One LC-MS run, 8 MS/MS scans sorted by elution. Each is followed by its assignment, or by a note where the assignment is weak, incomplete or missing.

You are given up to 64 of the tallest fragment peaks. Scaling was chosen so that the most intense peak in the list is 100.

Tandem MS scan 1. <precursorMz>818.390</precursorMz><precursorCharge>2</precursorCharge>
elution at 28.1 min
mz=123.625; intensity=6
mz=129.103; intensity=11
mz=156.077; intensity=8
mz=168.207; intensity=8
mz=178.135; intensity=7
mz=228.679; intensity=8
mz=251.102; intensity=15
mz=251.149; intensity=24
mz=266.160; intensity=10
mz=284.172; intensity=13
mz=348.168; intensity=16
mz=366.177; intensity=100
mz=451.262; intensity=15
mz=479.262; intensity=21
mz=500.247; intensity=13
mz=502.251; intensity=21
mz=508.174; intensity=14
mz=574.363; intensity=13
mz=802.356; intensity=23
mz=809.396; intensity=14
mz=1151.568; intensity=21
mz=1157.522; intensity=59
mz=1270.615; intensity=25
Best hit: IDHLYEDLHSEHK
Conf.: fairly high
Modified residues: none; Cleavages seen: 4 of 12; Precursor neutral mass: 1634.765 Da
Fragment annotation: b3 at 366.177; y9 at 1157.522; y10 at 1270.615; internal HL at 251.149; b4 at 479.262; b3-H2O at 348.168; y2 at 284.172; y4 at 500.247; y1-H2O at 129.103; y2-H2O at 266.160

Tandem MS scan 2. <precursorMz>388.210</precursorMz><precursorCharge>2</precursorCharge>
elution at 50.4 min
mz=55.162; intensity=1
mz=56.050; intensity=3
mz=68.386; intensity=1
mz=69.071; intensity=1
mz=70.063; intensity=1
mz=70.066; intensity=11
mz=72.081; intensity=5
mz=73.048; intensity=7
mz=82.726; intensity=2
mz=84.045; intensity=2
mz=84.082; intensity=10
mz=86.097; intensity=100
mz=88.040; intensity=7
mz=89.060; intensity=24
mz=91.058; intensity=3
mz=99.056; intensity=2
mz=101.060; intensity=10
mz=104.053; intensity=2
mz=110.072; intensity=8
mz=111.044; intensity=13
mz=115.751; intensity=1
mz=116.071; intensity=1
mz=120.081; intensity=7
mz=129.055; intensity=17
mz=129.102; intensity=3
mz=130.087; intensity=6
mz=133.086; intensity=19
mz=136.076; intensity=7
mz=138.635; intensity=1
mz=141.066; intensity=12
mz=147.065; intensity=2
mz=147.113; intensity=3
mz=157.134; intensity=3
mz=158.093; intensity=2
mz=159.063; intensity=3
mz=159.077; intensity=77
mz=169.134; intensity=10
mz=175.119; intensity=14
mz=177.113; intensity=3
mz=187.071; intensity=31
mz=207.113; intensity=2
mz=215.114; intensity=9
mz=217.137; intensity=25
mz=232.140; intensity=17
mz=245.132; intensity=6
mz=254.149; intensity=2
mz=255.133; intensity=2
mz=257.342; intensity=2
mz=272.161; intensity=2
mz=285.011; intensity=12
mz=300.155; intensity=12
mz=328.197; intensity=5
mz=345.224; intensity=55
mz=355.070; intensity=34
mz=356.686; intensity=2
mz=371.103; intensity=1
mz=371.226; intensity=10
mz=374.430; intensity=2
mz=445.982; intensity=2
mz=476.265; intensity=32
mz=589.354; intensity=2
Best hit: DAIMLGR
Conf.: medium
Could also be: DALMIGR [very low]
These differ only by I and L, which have the same mass.
Precursor neutral mass: 774.405 Da
Fragment annotation, assuming the first: immonium L/I at 86.097; a2 at 159.077; y3 at 345.224; y4 at 476.265; b2 at 187.071; internal IM-CO at 217.137; y2 at 232.140; y1 at 175.119; b3 at 300.155; y2-NH3 at 215.114; a1 at 88.040; internal IM at 245.132; y3-NH3 at 328.197; immonium M at 104.053; y1-NH3 at 158.093; y5 at 589.354; a3 at 272.161

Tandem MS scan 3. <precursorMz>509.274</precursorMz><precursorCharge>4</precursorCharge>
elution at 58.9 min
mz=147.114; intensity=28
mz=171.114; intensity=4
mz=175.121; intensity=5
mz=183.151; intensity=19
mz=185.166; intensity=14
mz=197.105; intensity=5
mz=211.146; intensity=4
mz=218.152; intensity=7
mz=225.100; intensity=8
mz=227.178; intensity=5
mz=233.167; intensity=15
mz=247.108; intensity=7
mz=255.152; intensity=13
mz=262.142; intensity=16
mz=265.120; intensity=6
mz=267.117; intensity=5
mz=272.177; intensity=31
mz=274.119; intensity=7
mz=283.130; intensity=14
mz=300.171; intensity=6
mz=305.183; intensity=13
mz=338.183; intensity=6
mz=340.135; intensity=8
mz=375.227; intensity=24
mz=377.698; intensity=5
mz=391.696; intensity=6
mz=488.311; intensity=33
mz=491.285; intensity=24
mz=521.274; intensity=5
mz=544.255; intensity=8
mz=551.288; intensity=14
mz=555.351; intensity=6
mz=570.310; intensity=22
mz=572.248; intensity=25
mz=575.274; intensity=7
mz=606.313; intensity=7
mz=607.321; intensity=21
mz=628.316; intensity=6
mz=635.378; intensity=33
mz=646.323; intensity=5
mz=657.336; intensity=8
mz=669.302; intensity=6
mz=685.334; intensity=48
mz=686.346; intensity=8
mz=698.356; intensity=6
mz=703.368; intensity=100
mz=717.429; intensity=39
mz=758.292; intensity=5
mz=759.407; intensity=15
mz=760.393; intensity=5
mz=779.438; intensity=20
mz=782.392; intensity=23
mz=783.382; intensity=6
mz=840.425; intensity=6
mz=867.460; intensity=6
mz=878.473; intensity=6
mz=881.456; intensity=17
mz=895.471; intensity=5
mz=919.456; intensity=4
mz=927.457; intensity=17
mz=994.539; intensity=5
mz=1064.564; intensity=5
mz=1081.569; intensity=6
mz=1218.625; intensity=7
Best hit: LGGDRGEPIVISHPDSVSAK
Conf.: fairly high
Modified residues: none; Cleavages seen: 13 of 19; Precursor neutral mass: 2033.067 Da
Fragment annotation: y7 at 703.368; b7 at 685.334; y1 at 147.114; y5 at 491.285; b8 at 782.392; y11^2 at 570.310; y9 at 927.457; y15-H2O^2 at 759.407; y3 at 305.183; a7 at 657.336; y7-NH3 at 686.346; y6 at 606.313; y2 at 218.152; y8 at 840.425; internal ISH at 338.183; b8^2 at 391.696; b9 at 895.471; b10 at 994.539; b2 at 171.114

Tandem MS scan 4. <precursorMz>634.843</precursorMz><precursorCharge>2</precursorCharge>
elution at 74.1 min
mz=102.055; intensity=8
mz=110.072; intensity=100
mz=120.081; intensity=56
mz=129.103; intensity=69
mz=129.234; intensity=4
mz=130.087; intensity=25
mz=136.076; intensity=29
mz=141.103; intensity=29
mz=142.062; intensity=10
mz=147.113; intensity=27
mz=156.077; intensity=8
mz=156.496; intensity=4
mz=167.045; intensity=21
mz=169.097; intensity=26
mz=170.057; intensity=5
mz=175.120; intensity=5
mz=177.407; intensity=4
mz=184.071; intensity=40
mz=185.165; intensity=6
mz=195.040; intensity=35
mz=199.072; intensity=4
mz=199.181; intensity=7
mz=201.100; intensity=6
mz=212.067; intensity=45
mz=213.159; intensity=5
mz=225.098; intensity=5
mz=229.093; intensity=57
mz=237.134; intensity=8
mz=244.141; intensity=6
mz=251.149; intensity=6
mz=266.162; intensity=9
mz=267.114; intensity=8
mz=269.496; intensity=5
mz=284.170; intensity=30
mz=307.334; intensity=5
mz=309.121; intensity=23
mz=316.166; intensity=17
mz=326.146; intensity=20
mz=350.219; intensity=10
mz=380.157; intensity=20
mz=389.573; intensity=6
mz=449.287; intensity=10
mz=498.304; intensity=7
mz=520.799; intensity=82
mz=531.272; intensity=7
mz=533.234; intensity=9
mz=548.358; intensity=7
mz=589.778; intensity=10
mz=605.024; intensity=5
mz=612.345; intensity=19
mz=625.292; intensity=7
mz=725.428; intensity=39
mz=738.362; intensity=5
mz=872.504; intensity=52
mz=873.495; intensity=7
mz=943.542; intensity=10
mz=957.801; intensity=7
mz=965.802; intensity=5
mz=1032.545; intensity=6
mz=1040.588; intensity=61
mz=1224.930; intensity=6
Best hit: NNPAFLNTIHK
Conf.: high
Modified residues: none; Cleavages seen: 8 of 10; From protein: 2,3-bisphosphoglycerate-independent phosphoglycerate mutase (gpmI, A0ABD4B589); Species: Helicobacter pylori; Precursor neutral mass: 1267.671 Da
Fragment annotation: immonium H at 110.072; y9^2 at 520.799; y1-H2O at 129.103; y9 at 1040.588; b2 at 229.093; immonium F at 120.081; y7 at 872.504; b2-NH3 at 212.067; y6 at 725.428; y2 at 284.170; internal PA-CO at 141.103; y1 at 147.113; internal PA at 169.097; y1-NH3 at 130.087; b3-NH3 at 309.121; b4-NH3 at 380.157; b3 at 326.146; y5 at 612.345; internal PAF at 316.166; y8 at 943.542; y2-H2O at 266.162; y4 at 498.304; a2 at 201.100; internal IH at 251.149

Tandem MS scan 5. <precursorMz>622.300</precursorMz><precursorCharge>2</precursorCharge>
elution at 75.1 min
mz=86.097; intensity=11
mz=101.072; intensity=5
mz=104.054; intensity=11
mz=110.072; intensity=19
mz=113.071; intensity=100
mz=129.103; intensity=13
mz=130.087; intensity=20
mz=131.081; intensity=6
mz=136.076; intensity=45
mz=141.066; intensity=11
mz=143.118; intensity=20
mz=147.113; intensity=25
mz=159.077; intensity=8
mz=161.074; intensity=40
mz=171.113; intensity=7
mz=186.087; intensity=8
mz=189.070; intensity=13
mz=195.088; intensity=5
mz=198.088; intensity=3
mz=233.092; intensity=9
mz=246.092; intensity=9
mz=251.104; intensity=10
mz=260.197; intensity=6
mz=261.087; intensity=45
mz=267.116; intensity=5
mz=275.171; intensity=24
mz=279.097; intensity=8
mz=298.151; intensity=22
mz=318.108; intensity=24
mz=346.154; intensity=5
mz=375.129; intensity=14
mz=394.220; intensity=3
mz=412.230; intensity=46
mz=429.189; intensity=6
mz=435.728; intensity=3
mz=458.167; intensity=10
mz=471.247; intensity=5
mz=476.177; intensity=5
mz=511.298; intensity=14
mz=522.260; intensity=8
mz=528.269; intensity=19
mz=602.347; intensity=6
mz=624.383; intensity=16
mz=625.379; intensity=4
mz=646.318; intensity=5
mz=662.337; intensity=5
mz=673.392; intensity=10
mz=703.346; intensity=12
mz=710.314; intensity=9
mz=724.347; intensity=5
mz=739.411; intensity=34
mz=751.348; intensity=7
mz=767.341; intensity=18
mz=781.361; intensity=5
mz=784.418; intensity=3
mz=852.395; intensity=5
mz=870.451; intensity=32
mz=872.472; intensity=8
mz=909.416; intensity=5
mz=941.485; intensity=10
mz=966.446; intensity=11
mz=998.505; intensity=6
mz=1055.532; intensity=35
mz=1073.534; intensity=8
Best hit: GMGGAMDLVHGAK
Conf.: high
Modified residues: none; Cleavages seen: 10 of 12; From protein: Succinyl-CoA:3-ketoacid coenzyme A transferase subunit B (scoB, P56007); Species: Helicobacter pylori; Precursor neutral mass: 1242.585 Da
Fragment annotation: y4 at 412.230; a2 at 161.074; y11 at 1055.532; y7 at 739.411; y8 at 870.451; y1 at 147.113; y3 at 275.171; y1-NH3 at 130.087; y11^2 at 528.269; immonium H at 110.072; y6 at 624.383; y5 at 511.298; b2 at 189.070; y1-H2O at 129.103; immonium M at 104.054; immonium L/I at 86.097; y9 at 941.485; b3 at 246.092; internal GGA at 186.087; y10 at 998.505; y9^2 at 471.247; internal HG at 195.088; y4-H2O at 394.220; y8^2 at 435.728

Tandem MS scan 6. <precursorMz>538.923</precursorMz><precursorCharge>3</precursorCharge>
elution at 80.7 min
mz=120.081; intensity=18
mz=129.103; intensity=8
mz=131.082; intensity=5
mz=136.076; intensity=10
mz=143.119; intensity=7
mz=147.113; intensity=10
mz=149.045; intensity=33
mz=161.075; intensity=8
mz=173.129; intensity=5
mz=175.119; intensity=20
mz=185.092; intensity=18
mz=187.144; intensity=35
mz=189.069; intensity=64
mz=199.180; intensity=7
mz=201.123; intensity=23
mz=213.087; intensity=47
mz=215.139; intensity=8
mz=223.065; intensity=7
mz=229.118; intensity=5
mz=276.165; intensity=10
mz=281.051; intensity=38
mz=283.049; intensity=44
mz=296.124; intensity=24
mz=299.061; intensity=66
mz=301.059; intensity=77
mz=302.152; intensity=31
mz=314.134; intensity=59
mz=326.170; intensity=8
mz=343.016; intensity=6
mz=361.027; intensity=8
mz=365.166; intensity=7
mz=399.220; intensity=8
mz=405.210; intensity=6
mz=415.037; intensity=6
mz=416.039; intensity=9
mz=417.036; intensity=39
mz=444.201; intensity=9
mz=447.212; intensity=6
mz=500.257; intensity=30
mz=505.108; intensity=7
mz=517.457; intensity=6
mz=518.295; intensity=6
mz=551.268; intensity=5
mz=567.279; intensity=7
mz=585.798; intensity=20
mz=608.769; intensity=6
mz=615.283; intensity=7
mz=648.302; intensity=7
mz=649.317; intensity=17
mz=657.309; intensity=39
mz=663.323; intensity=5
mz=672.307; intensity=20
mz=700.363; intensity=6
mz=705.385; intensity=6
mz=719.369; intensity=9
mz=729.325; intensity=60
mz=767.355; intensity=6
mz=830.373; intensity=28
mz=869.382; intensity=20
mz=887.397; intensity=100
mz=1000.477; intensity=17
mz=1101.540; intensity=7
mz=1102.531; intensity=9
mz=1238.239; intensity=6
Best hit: MGLPDTLGTGGDSHTR
Conf.: high
Modified residues: none; Cleavages seen: 12 of 15; From protein: Aconitate hydratase B (acnB, P56418); Species: Helicobacter pylori; Precursor neutral mass: 1613.747 Da
Fragment annotation: y9 at 887.397; b2 at 189.069; y7 at 729.325; internal PDT at 314.134; y13^2 at 657.309; b3 at 302.152; y4 at 500.257; y8 at 830.373; internal PDT-H2O at 296.124; y1 at 175.119; y6 at 672.307; y9-H2O at 869.382; b11 at 1000.477; y2 at 276.165; y9^2 at 444.201; a2 at 161.075; internal LPD at 326.170; y7^2 at 365.166; y13-H2O^2 at 648.302; b6 at 615.283; y11 at 1101.540; y11^2 at 551.268

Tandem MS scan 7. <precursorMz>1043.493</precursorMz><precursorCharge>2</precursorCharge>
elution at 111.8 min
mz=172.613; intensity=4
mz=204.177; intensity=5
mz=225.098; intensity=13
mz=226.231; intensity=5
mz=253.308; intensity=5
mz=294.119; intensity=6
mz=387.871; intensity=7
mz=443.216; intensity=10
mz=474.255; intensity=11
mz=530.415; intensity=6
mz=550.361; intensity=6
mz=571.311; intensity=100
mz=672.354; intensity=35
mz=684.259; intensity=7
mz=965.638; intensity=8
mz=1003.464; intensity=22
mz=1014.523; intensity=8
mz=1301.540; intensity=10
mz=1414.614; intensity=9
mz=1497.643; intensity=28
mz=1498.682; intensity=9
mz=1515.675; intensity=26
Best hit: HSSEDQENNLFITPPTEK
Conf.: fairly high
Modified residues: none; Cleavages seen: 6 of 17; Precursor neutral mass: 2084.971 Da
Fragment annotation: y5 at 571.311; y6 at 672.354; b13-H2O at 1497.643; b13 at 1515.675; b2 at 225.098; y4 at 474.255; b11 at 1301.540; b12 at 1414.614; b6 at 684.259; b3-H2O at 294.119

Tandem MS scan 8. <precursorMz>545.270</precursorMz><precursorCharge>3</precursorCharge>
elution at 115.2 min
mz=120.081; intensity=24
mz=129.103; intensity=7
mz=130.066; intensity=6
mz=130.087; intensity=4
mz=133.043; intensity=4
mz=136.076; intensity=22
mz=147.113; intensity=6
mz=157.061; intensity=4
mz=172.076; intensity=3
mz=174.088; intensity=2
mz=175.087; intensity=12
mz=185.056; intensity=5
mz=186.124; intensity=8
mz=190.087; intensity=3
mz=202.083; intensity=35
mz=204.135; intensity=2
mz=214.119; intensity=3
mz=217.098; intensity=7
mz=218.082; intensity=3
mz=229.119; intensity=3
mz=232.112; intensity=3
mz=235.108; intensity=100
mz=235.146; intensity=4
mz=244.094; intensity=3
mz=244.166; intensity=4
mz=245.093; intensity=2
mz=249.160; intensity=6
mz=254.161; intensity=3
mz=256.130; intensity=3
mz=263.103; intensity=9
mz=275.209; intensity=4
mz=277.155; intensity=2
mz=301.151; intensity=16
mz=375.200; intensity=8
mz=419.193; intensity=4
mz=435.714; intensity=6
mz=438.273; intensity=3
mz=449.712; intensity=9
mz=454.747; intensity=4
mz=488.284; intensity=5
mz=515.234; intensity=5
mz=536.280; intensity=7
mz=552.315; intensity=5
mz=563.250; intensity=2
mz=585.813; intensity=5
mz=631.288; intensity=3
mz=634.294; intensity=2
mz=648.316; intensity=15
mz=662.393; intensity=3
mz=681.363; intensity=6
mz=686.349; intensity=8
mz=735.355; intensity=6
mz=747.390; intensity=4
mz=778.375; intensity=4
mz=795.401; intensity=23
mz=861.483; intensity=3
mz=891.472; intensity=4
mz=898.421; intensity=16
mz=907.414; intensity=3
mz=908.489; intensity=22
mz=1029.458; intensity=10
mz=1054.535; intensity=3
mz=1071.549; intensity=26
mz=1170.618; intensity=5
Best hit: DFSNVYLNENYKK
Conf.: fairly high
Modified residues: none; Cleavages seen: 10 of 12; From protein: Glycosyltransferase family 8 protein (F7218_06430, A0A7K1P199); Species: Helicobacter pylori; Precursor neutral mass: 1632.788 Da
Fragment annotation: a2 at 235.108; internal SN at 202.083; y8 at 1071.549; immonium F at 120.081; y6 at 795.401; immonium Y at 136.076; y7 at 908.489; internal SNV at 301.151; b2 at 263.103; internal NV-CO at 186.124; y11^2 at 686.349; y1-H2O at 129.103; y8^2 at 536.280; internal YL-CO at 249.160; y5 at 681.363; y1 at 147.113; y4 at 552.315; y9^2 at 585.813; y9 at 1170.618; y2 at 275.209; y1-NH3 at 130.087; y7^2 at 454.747; y6-NH3 at 778.375; y3 at 438.273; internal NE at 244.094; internal NV at 214.119; b2-H2O at 245.093; internal YL at 277.155; internal SN-CO at 174.088; b5 at 563.250

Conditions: For digestion, trypsin was used.